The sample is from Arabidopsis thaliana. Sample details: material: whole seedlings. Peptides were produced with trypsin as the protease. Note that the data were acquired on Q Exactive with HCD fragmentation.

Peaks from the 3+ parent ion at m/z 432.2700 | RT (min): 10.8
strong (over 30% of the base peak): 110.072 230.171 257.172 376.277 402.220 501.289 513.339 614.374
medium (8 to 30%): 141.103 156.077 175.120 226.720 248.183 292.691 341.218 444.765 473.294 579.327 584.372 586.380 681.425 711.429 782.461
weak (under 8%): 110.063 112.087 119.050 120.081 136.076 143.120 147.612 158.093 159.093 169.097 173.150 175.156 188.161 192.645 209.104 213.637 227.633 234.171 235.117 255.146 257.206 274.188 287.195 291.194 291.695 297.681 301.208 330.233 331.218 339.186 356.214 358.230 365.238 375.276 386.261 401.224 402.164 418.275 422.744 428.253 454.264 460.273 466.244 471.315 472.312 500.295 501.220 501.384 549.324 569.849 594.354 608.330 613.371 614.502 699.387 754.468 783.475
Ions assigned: 376.28 -> y1; 513.34 -> y2; 257.17 -> y2 2+; 584.37 -> y3; 292.69 -> y3 2+; 681.43 -> y4; 341.22 -> y4 2+; 287.20 -> b1; 402.22 -> b2; 501.29 -> b3; 614.37 -> b4; 711.43 -> b5; 782.46 -> b6; 473.29 -> a3; 586.38 -> a4; 754.47 -> a6; 141.10 -> internal PA-CO; 169.10 -> internal PA; 209.10 -> internal AH; 110.07 -> Imm-H; 230.17 -> intact tag; 783.48 -> b6 M+1
Suggested sequence: [TMT6plex]-GDVLPAHK[TMT6plex]
Confidence: 0.99
PTMs: a TMT 6/10/11-plex tag on the N-terminus and a TMT 6/10/11-plex tag on K8
Theoretical neutral mass: 1293.7811 Da
Precursor mass error: +5.5 ppm
Matched intensity: 77%
Residues whose order the peaks leave open: none